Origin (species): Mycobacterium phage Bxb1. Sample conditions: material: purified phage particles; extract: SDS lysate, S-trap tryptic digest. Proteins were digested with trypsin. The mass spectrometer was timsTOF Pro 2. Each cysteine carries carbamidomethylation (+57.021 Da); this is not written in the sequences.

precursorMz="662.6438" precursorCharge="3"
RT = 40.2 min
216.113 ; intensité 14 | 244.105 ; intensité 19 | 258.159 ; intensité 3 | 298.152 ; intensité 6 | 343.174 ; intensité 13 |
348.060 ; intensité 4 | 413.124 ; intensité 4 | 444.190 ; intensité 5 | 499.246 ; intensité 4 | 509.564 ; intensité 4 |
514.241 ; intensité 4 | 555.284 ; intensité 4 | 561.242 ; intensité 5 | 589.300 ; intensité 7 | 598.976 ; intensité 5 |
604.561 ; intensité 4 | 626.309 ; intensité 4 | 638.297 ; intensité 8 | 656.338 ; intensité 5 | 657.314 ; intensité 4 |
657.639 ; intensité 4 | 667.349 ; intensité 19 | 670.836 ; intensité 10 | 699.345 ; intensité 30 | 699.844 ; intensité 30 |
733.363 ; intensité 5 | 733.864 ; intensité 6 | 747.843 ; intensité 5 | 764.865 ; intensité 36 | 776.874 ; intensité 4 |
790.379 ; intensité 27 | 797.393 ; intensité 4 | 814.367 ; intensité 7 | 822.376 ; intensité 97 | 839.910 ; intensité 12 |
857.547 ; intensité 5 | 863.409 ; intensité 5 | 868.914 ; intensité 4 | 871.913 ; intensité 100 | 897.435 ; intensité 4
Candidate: GWVDMGYTIVEREQM(+15.99)R
Confidence: fairly confident
Theoretical neutral mass: 1984.9135 Da
Error: -2.0 ppm
Bonds covered: 6 of 15
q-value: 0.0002
Species: Mycobacterium phage
Peak labels:
a2: 216.113
b2: 244.105
b3: 343.174
y4-H2O: 561.242
y9^2+: 589.300
y11-CH4SO^2+: 667.349
y10^2+: 670.836
y11^2+: 699.345
y11^2+ isotope: 699.844
y12^2+: 764.865
y13-CH4SO^2+: 790.379
y13^2+: 822.376
y14-CH4SO^2+: 839.910
y14-NH3^2+: 863.409
y14^2+: 871.913